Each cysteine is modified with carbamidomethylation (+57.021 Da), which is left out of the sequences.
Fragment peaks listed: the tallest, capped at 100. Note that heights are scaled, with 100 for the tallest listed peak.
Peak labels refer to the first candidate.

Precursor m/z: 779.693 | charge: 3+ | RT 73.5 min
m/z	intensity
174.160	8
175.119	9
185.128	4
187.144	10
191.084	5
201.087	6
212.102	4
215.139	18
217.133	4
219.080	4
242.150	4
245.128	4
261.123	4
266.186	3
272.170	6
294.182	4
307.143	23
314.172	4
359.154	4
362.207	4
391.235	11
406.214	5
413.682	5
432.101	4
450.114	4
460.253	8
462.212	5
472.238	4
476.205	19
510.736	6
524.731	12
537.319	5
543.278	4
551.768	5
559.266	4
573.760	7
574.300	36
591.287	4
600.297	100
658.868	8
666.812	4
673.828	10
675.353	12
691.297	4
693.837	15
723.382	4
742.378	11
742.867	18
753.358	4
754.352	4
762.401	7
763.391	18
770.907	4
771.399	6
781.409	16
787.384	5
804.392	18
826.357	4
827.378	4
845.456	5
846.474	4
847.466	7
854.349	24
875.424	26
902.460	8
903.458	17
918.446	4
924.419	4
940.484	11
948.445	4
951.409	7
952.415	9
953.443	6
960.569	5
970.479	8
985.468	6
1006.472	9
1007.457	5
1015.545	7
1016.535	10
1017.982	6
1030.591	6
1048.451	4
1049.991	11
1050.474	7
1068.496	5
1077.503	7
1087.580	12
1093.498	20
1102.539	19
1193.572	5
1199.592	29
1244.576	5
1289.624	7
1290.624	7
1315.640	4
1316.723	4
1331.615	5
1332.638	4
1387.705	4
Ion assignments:
* 307.14 = y2 +CK
* 406.21 = y3 +V
* 574.30 = y5 +PA
* 675.35 = y6 +T
* 804.39 = y7 +E
* 875.42 = y8 +A
* 1006.47 = y9 +M
* 1093.50 = y10 +S
* 1289.62 = y12 +PV
* 693.84 = y13^2+ +P
* 742.38 = y14^2+ +P
* 854.35 = b6
* 951.41 = b7 +P
* 476.21 = b7^2+
* 1048.45 = b8 +P
* 524.73 = b8^2+
* 1244.58 = b10 +PV
* 1331.62 = b11 +S
* 1007.46 = b18-17^2+
* 826.36 = a6
* 294.18 = int(PPV)
* 391.24 = int(PPPV)
* 432.10 = int(ECC-18)
* 450.11 = int(ECC)
* 1290.62 = y12 isotope
ID: YKECCLPPPVSMAETPAVCK
How sure: almost certain, 99%
Molecular formula: C100H161N25O31S4
Intensity explained: 32%
Bonds covered: 11 of 19
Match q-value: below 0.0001

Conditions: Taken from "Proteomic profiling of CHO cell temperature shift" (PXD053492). Organism of origin: Cricetulus griseus. Sample details: strain: CHO-K1 (monoclonal antibody producing); material: cells; medium: SFM-II; treatment: 37 °C (no shift). Cleavage enzyme: trypsin. Instrument used: Orbitrap Eclipse. Fragmentation used: HCD.